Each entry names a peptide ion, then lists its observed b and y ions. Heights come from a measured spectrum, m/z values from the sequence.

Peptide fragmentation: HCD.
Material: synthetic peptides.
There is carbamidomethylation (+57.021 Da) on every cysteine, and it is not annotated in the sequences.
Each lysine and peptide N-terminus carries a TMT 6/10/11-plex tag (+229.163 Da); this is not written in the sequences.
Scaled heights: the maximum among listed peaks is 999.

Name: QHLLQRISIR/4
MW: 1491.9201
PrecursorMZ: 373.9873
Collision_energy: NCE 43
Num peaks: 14
175.119 559 y1
248.147 100 b2²⁺
288.203 70 y2
304.690 30 b3²⁺
322.714 40 y5²⁺
358.229 999 b1
375.235 280 y3
386.743 110 y6²⁺
443.285 280 y7²⁺
488.319 190 y4
495.288 340 b2
499.827 100 y8²⁺
568.357 30 y9²⁺
608.372 40 b3

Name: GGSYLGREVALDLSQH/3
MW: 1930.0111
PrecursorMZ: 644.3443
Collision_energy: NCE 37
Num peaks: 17
156.077 999 y1
284.135 10 y2
371.167 30 y3
431.245 20 b3
460.761 20 b7²⁺
484.251 20 y4
525.282 40 b8²⁺
574.817 20 b9²⁺
594.308 40 b4
610.335 100 b10²⁺
666.877 80 b11²⁺
707.393 30 b5
724.391 679 b12²⁺
764.414 10 b6
780.933 100 b13²⁺
824.449 130 b14²⁺
888.478 80 b15²⁺

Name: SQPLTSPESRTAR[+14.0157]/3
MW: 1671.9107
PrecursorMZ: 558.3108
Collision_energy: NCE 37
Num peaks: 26
189.135 330 y1
259.164 10 y4²⁺
260.172 40 y2
302.680 869 y5²⁺
317.202 170 b1
361.219 110 y3
415.728 170 y7²⁺
445.261 999 b2
459.244 80 y8²⁺
509.767 70 y9²⁺
542.314 40 b3
566.309 30 y10²⁺
604.353 40 y5
614.836 490 y11²⁺
655.398 180 b4
656.857 50 b10²⁺
678.865 100 y12²⁺
707.380 50 b11²⁺
742.899 110 b12²⁺
756.445 120 b5
830.448 50 y7
843.477 110 b6
917.480 30 y8
1018.528 20 y9
1069.573 90 b8
1228.664 20 y11

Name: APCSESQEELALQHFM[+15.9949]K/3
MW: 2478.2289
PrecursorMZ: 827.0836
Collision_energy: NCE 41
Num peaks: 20
301.207 874 b1
376.276 737 y1
398.260 50 b2
404.223 87 y4²⁺
523.311 162 y2
558.291 524 b3
645.323 375 b4
670.380 187 y3
774.365 999 b5
807.438 87 y4
861.397 412 b6
905.436 12 b14²⁺
935.497 25 y5
989.456 350 b7
1048.581 25 y6
1118.499 300 b8
1247.541 450 b9
1360.625 125 b10
1431.662 112 b11
1544.746 25 b12

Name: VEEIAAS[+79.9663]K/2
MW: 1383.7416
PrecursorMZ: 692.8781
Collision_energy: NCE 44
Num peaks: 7
329.239 549 b1
376.276 340 y1
458.281 579 b2
587.324 999 b3
700.408 440 b4
771.445 310 b5
842.482 80 b6

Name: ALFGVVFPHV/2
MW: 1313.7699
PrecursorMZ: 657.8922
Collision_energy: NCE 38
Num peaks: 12
255.145 909 y2
301.207 210 b1
352.198 889 y3
414.291 240 b2
499.266 60 y4
561.360 160 b3
598.335 10 y5
599.353 30 b9²⁺
618.381 519 b4
717.450 999 b5
816.518 819 b6
963.586 310 b7

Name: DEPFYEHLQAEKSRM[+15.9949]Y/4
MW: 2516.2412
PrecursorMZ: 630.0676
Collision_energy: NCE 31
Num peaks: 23
345.197 77 b1
465.257 38 y5²⁺
474.240 403 b2
503.268 154 y10³⁺
529.779 19 y6²⁺
546.282 19 y11³⁺
565.297 96 y7²⁺
571.292 135 b3
574.267 423 b7²⁺
600.636 38 y12³⁺
629.327 384 y8²⁺
630.809 999 b8²⁺
649.340 38 b12³⁺
682.010 38 y14³⁺
685.869 327 y9²⁺
694.838 38 b9²⁺
718.361 480 b4
725.024 38 y15³⁺
754.398 154 y10²⁺
818.919 58 y11²⁺
881.424 154 b5
900.451 19 y12²⁺
1010.467 250 b6

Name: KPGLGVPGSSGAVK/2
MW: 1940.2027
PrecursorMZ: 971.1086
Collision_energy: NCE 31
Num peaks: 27
376.276 250 y1
466.274 10 y8²⁺
475.344 70 y2
546.381 30 y3
587.428 999 b1
603.403 60 y4
677.898 50 y13²⁺
690.435 40 y5
733.940 40 b12²⁺
741.502 20 b3
777.467 30 y6
783.474 50 b13²⁺
834.488 20 y7
854.586 70 b4
911.608 90 b5
931.541 699 y8
1010.676 370 b6
1030.609 40 y9
1087.631 110 y10
1164.750 10 b8
1200.715 30 y11
1251.782 20 b9
1257.736 30 y12
1338.815 20 b10
1354.789 739 y13
1466.873 50 b12
1565.942 60 b13

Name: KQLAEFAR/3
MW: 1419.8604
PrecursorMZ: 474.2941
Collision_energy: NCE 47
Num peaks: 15
175.119 999 y1
246.156 110 y2
294.218 140 b1²⁺
358.247 370 b2²⁺
393.224 220 y3
414.789 360 b3²⁺
450.308 260 b4²⁺
514.829 190 b5²⁺
522.267 40 y4
587.428 40 b1
588.363 20 b6²⁺
593.304 110 y5
706.388 60 y6
715.487 30 b2
834.447 50 y7

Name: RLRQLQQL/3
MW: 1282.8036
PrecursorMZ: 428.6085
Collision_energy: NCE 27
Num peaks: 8
132.102 333 y1
193.639 61 b1²⁺
260.160 91 y2
328.232 61 b3²⁺
392.261 121 b4²⁺
448.803 363 b5²⁺
512.833 999 b6²⁺
576.862 636 b7²⁺

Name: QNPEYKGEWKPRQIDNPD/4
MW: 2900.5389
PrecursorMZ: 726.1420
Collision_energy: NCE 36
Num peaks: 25
231.098 999 y2
345.140 45 y3
358.229 250 b1
472.272 386 b2
569.324 23 b3
609.848 68 b6²⁺
638.359 45 b7²⁺
650.035 363 b10³⁺
656.365 23 y9²⁺
682.386 68 b11³⁺
698.367 159 b4
702.880 204 b8²⁺
734.419 136 b12³⁺
735.400 68 y14³⁺
749.404 45 y10²⁺
777.106 91 b13³⁺
795.919 23 b9²⁺
810.765 45 y16³⁺
814.800 45 b14³⁺
848.780 68 y17³⁺
853.143 454 b15³⁺
861.430 45 b5
891.157 386 b16³⁺
954.464 91 y8
1215.645 23 y16²⁺

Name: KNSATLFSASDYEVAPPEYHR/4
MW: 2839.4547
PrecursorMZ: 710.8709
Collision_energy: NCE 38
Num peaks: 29
175.119 300 y1
294.218 40 b1²⁺
312.178 30 y2
351.172 100 y5²⁺
394.755 10 b3²⁺
399.698 190 y6²⁺
430.274 50 b4²⁺
459.214 10 y11³⁺
475.241 110 y3
480.798 220 b5²⁺
537.340 430 b6²⁺
587.428 40 b1
604.284 40 y4
610.874 400 b7²⁺
654.390 370 b8²⁺
689.908 160 b9²⁺
701.337 270 y5
733.424 90 b10²⁺
790.938 999 b11²⁺
798.389 659 y6
869.426 210 y7
872.470 70 b12²⁺
936.991 100 b13²⁺
960.588 30 b5
968.495 90 y8
1073.672 40 b6
1097.537 40 y9
1220.740 30 b7
1307.772 20 b8